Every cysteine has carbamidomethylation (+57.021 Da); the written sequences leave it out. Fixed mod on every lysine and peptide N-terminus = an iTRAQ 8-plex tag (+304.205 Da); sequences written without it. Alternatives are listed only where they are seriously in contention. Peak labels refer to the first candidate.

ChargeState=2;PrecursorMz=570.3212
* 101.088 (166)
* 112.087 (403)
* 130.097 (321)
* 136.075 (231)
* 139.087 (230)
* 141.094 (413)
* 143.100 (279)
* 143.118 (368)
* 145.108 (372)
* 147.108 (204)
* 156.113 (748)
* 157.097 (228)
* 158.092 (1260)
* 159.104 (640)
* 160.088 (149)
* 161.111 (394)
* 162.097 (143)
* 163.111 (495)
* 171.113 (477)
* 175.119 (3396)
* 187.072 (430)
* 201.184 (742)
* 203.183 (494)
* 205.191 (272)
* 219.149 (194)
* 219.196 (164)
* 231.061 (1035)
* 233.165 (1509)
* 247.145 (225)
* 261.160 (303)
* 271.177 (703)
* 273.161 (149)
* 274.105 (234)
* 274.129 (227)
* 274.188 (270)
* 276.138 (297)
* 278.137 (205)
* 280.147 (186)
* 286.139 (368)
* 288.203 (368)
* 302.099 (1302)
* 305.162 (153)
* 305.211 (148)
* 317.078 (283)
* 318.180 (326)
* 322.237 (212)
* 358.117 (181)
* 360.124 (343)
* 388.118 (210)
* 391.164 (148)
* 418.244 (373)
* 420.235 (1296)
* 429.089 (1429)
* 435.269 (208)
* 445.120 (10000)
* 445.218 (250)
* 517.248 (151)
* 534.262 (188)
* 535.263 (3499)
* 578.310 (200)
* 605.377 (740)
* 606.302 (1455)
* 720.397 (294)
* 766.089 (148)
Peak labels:
y1	175.119
y2	288.203
y3	435.269
y5	605.377
y6	720.397
b1	420.235
b2	535.263
b3	606.302
y1-NH3	158.092
y2-NH3	271.177
y3-NH3	418.244
b2-H2O	517.248
a3	578.310
int. DAV	286.139
int. AVF	318.180
R-NH3 immonium	112.087
cleaved tag	305.211
Leading candidate: DDAVFIR - 0.99
Monoisotopic mass: 1138.6289 Da; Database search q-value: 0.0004; Observed mass: 1138.628 Da; Order taken from the database: none

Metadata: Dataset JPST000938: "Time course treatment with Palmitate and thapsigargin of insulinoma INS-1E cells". Organism(s): Rattus rattus. Proteolytic enzyme: trypsin. Instrument: LTQ Orbitrap Velos; fragmentation: HCD.